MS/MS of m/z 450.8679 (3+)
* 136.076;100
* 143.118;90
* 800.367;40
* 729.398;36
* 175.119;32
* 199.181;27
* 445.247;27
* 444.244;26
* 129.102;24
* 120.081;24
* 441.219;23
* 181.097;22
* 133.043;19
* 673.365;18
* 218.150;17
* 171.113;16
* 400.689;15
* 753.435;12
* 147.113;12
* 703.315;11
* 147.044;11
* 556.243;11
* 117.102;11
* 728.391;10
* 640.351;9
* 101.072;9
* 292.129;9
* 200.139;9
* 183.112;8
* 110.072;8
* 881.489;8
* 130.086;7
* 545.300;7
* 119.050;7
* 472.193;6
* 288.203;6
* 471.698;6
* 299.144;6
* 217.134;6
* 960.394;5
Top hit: YQVC(+57.02)PFDHER
Probability: 0.99
Modifications: carbamidomethylation on C4 | Precursor mass error: -0.3 ppm | Cleavages seen: 7 of 9 | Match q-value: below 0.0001 | Neutral mass: 1349.582 Da
Peak annotations: y1 at 175.119; y3 at 441.219; y4 at 556.243; y5 at 703.315; y6 at 800.367; y6(2+) at 400.689; y7 at 960.394; b2 at 292.129; y7-18(2+) at 471.698; y7-17(2+) at 472.193; imm(Q) at 101.072; imm(H) at 110.072; imm(F) at 120.081; imm(C(cam)) at 133.043; imm(Y) at 136.076

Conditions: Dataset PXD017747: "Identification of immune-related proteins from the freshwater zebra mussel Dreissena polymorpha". Source species: Dreissena polymorpha. Protein cleavage by trypsin. MS/MS acquired on Q Exactive HF.